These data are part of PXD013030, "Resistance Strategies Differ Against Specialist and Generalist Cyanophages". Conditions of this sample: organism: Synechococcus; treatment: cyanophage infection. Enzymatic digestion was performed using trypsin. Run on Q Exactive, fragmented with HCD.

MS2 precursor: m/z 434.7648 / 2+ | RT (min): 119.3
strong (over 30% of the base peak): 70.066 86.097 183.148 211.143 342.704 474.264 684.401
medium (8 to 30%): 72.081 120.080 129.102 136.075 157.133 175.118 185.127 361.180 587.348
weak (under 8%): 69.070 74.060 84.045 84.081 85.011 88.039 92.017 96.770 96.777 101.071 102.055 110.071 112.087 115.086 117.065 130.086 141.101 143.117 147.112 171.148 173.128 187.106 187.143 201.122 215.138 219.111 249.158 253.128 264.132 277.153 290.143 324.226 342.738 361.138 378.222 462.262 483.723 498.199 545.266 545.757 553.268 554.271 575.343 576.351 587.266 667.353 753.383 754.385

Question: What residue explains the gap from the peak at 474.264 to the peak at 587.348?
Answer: The residue matching the gap of 113.084 is leucine or isoleucine (L/I), residue mass 113.084.

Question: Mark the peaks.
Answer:
ion	m/z
immonium P	70.066
immonium L/I	86.097
immonium D	88.039
immonium R-NH3	112.087
a2+	157.133
y1+	175.118
int PL-CO	183.148
b2+	185.127
int PL	211.143
y2+	290.143
int PLL	324.226
y6++	342.704
y3+	361.180
y7++	378.222
y4+	474.264
y5+	587.348
y6+	684.401

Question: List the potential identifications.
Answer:
1. LAPLLADR: very strong, 99%

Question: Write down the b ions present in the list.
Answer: b2.

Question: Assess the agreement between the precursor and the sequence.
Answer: Referenced to the computed m/z of 434.7662, the error is -3.2 ppm.

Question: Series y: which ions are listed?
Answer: y1, y2, y3, y4, y5, y6 and y7.